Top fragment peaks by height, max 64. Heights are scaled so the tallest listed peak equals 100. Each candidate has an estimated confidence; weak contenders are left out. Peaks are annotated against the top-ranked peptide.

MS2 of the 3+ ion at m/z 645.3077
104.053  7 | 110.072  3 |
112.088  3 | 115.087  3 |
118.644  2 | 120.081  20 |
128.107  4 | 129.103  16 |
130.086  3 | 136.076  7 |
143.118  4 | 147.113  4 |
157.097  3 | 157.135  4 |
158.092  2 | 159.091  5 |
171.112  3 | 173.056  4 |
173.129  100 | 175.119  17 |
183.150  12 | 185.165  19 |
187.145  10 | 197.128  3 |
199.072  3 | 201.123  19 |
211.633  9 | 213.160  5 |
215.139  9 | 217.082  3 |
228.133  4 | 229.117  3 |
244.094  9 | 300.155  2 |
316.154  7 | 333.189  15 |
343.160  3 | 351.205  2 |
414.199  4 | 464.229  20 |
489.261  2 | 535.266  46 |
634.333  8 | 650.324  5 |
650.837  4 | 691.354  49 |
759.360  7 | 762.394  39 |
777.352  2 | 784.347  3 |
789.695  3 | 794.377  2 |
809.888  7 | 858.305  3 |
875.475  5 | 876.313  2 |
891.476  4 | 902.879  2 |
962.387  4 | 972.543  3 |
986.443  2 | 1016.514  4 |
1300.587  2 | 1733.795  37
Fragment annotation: -
Putative peptide: no confident match

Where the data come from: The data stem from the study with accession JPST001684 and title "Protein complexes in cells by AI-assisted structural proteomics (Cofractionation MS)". Organism(s): Bacillus subtilis subsp. subtilis str. 168. Sample details: strain: 168. The digest was prepared with trypsin. Spectra from Q Exactive.